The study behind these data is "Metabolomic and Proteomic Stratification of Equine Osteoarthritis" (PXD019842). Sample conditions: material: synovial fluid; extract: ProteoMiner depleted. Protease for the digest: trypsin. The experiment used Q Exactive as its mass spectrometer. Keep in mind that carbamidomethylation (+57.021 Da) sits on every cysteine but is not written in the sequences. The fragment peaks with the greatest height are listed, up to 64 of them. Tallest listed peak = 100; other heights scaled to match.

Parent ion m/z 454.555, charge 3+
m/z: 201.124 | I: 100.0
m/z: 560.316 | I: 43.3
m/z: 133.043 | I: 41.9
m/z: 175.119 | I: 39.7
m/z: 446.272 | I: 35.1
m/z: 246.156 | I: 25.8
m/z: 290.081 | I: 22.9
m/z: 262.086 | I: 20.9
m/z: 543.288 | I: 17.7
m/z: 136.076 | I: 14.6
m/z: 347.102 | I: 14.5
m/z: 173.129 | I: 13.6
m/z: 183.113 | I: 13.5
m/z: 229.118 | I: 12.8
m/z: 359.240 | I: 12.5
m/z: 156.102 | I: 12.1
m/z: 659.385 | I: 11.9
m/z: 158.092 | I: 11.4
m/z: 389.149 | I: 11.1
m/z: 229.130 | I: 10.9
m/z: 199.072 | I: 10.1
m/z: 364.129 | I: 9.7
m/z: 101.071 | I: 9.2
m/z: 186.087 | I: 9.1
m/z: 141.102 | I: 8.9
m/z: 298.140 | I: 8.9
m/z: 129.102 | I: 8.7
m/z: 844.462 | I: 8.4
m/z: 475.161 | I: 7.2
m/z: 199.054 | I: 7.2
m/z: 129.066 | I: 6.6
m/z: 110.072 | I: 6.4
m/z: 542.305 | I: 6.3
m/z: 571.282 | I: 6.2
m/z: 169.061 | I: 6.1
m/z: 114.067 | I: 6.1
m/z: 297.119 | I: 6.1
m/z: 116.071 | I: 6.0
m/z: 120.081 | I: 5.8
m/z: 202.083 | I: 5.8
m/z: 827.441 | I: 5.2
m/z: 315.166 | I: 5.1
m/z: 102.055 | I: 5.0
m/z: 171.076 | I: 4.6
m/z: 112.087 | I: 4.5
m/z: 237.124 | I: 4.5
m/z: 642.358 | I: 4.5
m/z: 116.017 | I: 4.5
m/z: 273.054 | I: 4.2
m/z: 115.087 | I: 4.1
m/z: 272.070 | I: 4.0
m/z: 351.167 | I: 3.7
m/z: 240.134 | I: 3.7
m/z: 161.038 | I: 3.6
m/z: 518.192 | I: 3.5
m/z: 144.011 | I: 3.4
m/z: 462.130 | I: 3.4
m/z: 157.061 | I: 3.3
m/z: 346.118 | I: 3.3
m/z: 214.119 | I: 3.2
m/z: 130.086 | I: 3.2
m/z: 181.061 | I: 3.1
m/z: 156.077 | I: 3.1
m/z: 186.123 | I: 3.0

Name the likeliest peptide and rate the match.
DICEGQVNSLAR [high]

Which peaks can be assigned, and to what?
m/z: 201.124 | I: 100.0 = a2
m/z: 560.316 | I: 43.3 = y5
m/z: 133.043 | I: 41.9 = imm. C(cam)
m/z: 175.119 | I: 39.7 = y1
m/z: 446.272 | I: 35.1 = y4
m/z: 246.156 | I: 25.8 = y2
m/z: 290.081 | I: 22.9 = internal CE
m/z: 262.086 | I: 20.9 = internal CE-CO
m/z: 543.288 | I: 17.7 = y5-NH3
m/z: 136.076 | I: 14.6 = unassigned
m/z: 347.102 | I: 14.5 = internal CEG
m/z: 173.129 | I: 13.6 = unassigned
m/z: 183.113 | I: 13.5 = unassigned
m/z: 229.118 | I: 12.8 = b2
m/z: 359.240 | I: 12.5 = y3
m/z: 156.102 | I: 12.1 = unassigned
m/z: 659.385 | I: 11.9 = y6
m/z: 158.092 | I: 11.4 = y1-NH3
m/z: 389.149 | I: 11.1 = b3
m/z: 229.130 | I: 10.9 = y2-NH3
m/z: 199.072 | I: 10.1 = unassigned
m/z: 364.129 | I: 9.7 = unassigned
m/z: 101.071 | I: 9.2 = imm. Q
m/z: 186.087 | I: 9.1 = internal GQ
m/z: 141.102 | I: 8.9 = unassigned
m/z: 298.140 | I: 8.9 = unassigned
m/z: 129.102 | I: 8.7 = unassigned
m/z: 844.462 | I: 8.4 = y8
m/z: 475.161 | I: 7.2 = internal CEGQ
m/z: 199.054 | I: 7.2 = unassigned
m/z: 129.066 | I: 6.6 = unassigned
m/z: 110.072 | I: 6.4 = unassigned
m/z: 542.305 | I: 6.3 = y5-H2O
m/z: 571.282 | I: 6.2 = unassigned
m/z: 169.061 | I: 6.1 = unassigned
m/z: 114.067 | I: 6.1 = unassigned
m/z: 297.119 | I: 6.1 = unassigned
m/z: 116.071 | I: 6.0 = unassigned
m/z: 120.081 | I: 5.8 = unassigned
m/z: 202.083 | I: 5.8 = internal NS
m/z: 827.441 | I: 5.2 = y8-NH3
m/z: 315.166 | I: 5.1 = internal NSL
m/z: 102.055 | I: 5.0 = imm. E
m/z: 171.076 | I: 4.6 = unassigned
m/z: 112.087 | I: 4.5 = imm. R-NH3
m/z: 237.124 | I: 4.5 = unassigned
m/z: 642.358 | I: 4.5 = y6-NH3
m/z: 116.017 | I: 4.5 = unassigned
m/z: 273.054 | I: 4.2 = unassigned
m/z: 115.087 | I: 4.1 = unassigned
m/z: 272.070 | I: 4.0 = internal CE-H2O
m/z: 351.167 | I: 3.7 = unassigned
m/z: 240.134 | I: 3.7 = unassigned
m/z: 161.038 | I: 3.6 = unassigned
m/z: 518.192 | I: 3.5 = b4
m/z: 144.011 | I: 3.4 = unassigned
m/z: 462.130 | I: 3.4 = unassigned
m/z: 157.061 | I: 3.3 = unassigned
m/z: 346.118 | I: 3.3 = unassigned
m/z: 214.119 | I: 3.2 = internal VN
m/z: 130.086 | I: 3.2 = unassigned
m/z: 181.061 | I: 3.1 = unassigned
m/z: 156.077 | I: 3.1 = unassigned
m/z: 186.123 | I: 3.0 = internal VN-CO

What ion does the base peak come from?
m/z 201.124 = a2; the first 2 residues (DI), charge 1+, minus CO.